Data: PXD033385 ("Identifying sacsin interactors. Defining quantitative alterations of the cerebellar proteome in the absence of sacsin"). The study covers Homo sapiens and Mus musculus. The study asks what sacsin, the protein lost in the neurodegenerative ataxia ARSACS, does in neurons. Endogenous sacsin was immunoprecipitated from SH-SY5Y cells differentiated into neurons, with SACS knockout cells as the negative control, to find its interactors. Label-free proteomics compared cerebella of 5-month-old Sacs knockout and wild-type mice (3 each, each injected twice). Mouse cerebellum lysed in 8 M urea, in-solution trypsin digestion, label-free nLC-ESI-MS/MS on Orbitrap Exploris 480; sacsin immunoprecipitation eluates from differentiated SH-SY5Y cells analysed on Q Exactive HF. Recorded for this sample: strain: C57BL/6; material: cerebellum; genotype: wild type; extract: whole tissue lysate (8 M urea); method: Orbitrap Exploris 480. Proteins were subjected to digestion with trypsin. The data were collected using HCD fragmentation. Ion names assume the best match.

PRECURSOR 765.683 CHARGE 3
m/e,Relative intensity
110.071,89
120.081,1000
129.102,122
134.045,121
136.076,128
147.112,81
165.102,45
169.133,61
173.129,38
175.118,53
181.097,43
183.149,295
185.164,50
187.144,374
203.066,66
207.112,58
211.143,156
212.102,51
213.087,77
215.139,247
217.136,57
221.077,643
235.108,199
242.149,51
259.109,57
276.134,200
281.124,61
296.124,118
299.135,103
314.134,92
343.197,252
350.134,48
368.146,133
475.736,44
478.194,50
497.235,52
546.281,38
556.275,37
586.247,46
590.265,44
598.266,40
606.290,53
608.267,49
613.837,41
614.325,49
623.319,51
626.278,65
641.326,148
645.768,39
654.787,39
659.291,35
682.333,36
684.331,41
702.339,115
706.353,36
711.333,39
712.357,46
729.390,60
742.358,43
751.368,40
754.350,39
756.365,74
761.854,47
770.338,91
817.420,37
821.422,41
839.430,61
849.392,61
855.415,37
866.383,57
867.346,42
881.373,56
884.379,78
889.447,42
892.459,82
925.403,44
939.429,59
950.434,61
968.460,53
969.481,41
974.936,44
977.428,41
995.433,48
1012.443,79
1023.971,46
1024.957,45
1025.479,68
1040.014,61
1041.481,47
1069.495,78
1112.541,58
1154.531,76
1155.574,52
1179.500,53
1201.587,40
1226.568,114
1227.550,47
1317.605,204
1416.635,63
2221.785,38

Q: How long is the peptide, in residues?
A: Number of residues: 21.

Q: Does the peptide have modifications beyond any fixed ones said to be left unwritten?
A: No modification to report.

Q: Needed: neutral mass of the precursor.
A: 2294.027 Da [(m/z − 1.00728) × 3].

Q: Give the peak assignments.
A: y1 +D = 134.045; y2 +S = 221.077; y3 +F = 368.146; y6 +LFQ = 756.365; y9 +PDT = 1069.495; b2 +TL = 215.139; b3 +Q = 343.197; b6 +PSN = 641.326; b8 +PT = 839.430; b9 +E = 968.460; b10 +G = 1025.479; b11 +S = 1112.541; b12 +N = 1226.568; y2-H2O = 203.066; y3-H2O = 350.134; y4-H2O = 478.194; b6-H2O = 623.319; b8-H2O = 821.422; a2 = 187.144; FS-CO internal = 207.112; NP internal = 212.102; PD internal = 213.087; FS internal = 235.108; LQ internal = 242.149; FQ internal = 276.134; PSN-H2O internal = 281.124; PDT-H2O internal = 296.124; PSN internal = 299.135; PDT internal = 314.134; PSNPT internal = 497.235; PTEGSN internal = 586.247; PSNPTE internal = 626.278; immonium F = 120.081

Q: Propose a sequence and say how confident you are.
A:
#1 TLQPSNPTEGSNPDTLFQFSD, probability 0.99

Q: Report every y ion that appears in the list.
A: y1, y2, y3, y6 and y9.

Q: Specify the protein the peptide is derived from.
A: Ribosomal protein S6 kinase alpha-5 (Rps6ka5, Q8C050, Mus musculus), residues 843 to 863.

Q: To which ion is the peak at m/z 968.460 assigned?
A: m/z 968.460 is assigned as b9, that is, the first 9 residues (TLQPSNPTE), charge 1+.

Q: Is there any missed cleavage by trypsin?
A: No site was missed.